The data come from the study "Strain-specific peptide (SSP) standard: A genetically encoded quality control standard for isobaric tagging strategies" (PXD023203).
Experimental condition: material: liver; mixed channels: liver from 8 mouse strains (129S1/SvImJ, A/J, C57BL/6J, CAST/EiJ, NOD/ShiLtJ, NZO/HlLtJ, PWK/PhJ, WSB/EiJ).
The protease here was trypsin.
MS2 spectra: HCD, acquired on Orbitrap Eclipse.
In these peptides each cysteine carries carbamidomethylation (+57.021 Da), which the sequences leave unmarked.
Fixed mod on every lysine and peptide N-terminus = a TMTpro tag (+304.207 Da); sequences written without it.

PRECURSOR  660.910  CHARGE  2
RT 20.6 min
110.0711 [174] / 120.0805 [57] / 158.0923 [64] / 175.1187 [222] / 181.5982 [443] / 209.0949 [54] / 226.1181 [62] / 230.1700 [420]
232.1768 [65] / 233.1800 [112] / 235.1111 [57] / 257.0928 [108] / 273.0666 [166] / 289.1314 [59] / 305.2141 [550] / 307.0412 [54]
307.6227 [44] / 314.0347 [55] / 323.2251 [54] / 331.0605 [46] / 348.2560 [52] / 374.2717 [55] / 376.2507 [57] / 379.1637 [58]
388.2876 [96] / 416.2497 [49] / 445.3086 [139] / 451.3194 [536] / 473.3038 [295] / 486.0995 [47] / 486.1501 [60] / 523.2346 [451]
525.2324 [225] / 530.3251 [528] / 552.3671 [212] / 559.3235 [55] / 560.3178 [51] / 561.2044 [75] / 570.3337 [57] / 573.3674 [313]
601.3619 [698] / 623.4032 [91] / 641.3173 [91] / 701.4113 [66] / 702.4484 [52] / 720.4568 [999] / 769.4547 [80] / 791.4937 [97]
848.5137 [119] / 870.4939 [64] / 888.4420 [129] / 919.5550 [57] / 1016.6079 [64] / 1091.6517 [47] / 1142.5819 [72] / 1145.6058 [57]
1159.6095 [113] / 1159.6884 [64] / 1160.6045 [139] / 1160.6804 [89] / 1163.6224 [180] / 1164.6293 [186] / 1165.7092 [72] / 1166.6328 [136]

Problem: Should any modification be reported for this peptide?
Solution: No, none.

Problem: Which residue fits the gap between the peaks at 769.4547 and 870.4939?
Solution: The spacing of 101.0392 matches threonine (T), whose residue mass is 101.0477.

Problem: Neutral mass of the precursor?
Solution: First m/z − 1.00728, then × 2: 1319.805 Da.

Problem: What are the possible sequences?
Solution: PAGAPATK
Estimated confidence: 99%
Lower-ranked matches: none in contention

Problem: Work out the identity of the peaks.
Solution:
- 720.46: y4
- 601.36: b4
- 305.21: tag ion
- 451.32: y1
- 530.33: b3
- 573.37: a4
- 473.30: b2
- 552.37: y2
- 445.31: a2
- 848.51: y6
- 791.49: y5
- 623.40: y3
- 769.45: b6
- 870.49: b7
- 226.12: int GAP
- 919.56: y7
- 374.27: a1
- 702.45: y4-H2O
- 416.25: y6-NH3(2+)

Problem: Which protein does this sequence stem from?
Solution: Signal recognition particle subunit SRP72 (Srp72, F8VQC1), residues 649 to 656.

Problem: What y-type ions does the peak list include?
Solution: y1, y2, y3, y4, y5, y6 and y7.